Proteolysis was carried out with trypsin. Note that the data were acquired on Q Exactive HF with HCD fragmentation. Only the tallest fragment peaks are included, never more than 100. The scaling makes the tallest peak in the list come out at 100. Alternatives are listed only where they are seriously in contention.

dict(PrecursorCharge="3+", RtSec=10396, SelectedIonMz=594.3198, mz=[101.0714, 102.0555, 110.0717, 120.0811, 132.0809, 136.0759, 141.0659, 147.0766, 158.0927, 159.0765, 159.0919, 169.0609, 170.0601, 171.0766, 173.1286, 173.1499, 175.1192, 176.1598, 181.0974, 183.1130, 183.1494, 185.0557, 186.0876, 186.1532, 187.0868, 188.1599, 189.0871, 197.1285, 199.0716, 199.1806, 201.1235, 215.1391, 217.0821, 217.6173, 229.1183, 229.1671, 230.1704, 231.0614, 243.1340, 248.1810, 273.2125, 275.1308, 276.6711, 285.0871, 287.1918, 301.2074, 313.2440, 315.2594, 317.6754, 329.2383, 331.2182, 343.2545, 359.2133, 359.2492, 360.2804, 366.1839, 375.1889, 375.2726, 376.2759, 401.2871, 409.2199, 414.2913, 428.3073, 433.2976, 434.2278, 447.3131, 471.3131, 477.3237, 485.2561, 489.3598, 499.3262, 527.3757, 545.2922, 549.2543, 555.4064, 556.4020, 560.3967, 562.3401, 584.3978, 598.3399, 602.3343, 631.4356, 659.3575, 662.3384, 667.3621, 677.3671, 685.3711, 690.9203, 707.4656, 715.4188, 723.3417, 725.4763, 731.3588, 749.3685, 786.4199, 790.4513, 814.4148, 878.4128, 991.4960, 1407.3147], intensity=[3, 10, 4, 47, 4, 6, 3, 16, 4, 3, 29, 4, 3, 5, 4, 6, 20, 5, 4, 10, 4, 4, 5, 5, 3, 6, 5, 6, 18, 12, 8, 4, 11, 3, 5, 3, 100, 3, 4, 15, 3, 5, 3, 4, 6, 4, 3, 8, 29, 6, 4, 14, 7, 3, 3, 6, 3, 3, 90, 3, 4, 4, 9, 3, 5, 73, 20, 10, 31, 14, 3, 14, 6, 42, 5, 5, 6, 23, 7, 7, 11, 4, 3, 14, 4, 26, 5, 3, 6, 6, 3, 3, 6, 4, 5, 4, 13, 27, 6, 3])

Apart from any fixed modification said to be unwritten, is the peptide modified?
Yes, it is modified: a TMT 6/10/11-plex tag on the N-terminus, oxidation on M2 and a TMT 6/10/11-plex tag on K12.

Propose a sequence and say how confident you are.
[+229.1629]-GM[+15.9949]DISELIDDAK[+229.1629]
Match confidence: 0.99
Could also be: none found

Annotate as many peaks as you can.
| m/z | ion |
|---|---|
| 102.0555 | imm E |
| 230.1704 | cleaved tag |
| 287.1918 | b1 |
| 359.2492 | y1-NH3 |
| 376.2759 | y1 |
| 434.2278 | b2 |
| 447.3131 | y2 |
| 485.2561 | b3-CH4SO |
| 549.2543 | b3 |
| 562.3401 | y3 |
| 598.3399 | b4-CH4SO |
| 659.3575 | y4-H2O |
| 662.3384 | b4 |
| 677.3671 | y4 |
| 685.3711 | b5-CH4SO |
| 731.3588 | b5-H2O |
| 749.3685 | b5 |
| 790.4513 | y5 |
| 814.4148 | b6-CH4SO |
| 878.4128 | b6 |
| 991.4960 | b7 |

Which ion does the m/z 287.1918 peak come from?
m/z 287.1918: b1, the first residue (G), charge 1+.

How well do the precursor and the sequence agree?
The computed m/z is 594.3183; the error is therefore +2.6 ppm.